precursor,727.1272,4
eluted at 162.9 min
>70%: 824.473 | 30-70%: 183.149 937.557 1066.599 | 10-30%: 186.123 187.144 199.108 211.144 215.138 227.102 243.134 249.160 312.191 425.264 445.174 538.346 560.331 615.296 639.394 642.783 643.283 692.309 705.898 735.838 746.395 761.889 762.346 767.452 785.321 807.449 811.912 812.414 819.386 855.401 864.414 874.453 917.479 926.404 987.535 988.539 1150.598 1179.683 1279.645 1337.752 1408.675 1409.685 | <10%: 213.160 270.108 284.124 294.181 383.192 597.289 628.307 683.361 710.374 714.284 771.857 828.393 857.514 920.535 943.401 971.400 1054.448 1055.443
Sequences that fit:
* GKPEAM(+15.99)PEHFTIDVSALELGQTLHIR	very likely
Monoisotopic mass: 2904.4804 Da | Error: -0.2 ppm | Share of listed intensity explained: 35% | Bonds covered: 11 of 25 | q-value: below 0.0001 | From protein: Large ribosomal subunit protein bL25 (rplY, Q8KCQ1)
Matched peaks:
- 425.26: y3
- 538.35: y4
- 639.39: y5
- 767.45: y6
- 824.47: y7
- 937.56: y8
- 1066.60: y9
- 1179.68: y10
- 1337.75: y12
- 186.12: b2
- 828.39: b15++
- 807.45: y7-NH3
- 920.54: y8-NH3
- 819.39: b15-H2O++
- 855.40: b16-NH3++
- 445.17: int(PEAM(+15.99))

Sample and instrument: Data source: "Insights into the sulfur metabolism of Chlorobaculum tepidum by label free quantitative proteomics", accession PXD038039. The sample was taken from Chlorobaculum tepidum TLS. Conditions of this sample: material: whole cell lysate; time: 20 hours post incubation. Digestion of the proteins employed trypsin. Fragmentation: HCD.